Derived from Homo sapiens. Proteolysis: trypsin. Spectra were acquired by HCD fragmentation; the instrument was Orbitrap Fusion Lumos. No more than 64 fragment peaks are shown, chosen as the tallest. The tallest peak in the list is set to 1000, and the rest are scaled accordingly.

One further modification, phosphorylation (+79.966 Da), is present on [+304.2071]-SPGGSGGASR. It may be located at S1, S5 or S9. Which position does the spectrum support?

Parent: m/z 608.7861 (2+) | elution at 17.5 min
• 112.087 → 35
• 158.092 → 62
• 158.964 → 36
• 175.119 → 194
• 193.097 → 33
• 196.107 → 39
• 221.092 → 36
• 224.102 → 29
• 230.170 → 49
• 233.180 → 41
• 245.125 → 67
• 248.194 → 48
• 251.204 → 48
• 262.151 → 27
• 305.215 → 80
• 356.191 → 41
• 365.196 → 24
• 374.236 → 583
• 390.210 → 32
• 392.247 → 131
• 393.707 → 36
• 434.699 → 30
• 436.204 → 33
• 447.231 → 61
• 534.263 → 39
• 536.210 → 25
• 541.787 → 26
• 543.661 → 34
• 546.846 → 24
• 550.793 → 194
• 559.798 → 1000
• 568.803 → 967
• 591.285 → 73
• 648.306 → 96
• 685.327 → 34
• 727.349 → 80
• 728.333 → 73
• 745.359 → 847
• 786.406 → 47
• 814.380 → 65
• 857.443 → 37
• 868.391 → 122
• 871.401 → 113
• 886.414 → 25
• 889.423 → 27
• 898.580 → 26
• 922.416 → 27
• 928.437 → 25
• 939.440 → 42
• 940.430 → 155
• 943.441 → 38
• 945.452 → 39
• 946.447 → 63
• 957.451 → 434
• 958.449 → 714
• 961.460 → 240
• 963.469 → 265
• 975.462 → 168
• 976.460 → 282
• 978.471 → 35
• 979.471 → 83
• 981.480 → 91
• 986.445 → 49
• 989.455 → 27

What is seen for y7+ at 591.285, y8+ at 648.306 and y9+ at 745.359 fits S1 and does not fit S5. What is seen for y7+ at 591.285, y8+ at 648.306 and y9+ at 745.359 fits S1 and does not fit S9. Site assignment: S1 ([+304.2071]-S[+79.9663]PGGSGGASR).

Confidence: almost certain
Ions assigned: precursor-H3PO4++ (559.80) | y9+ (745.36) | y1+ (175.12) | y8+ (648.31) | cleaved tag (305.22) | y9-H2O+ (727.35) | y9-NH3+ (728.33) | y7+ (591.29) | y2-NH3+ (245.13) | y1-NH3+ (158.09) | y5+ (447.23) | b7-H3PO4+ (786.41) | y6+ (534.26) | b8-H3PO4+ (857.44) | immonium R-NH3 (112.09) | y4+ (390.21) | y2+ (262.15)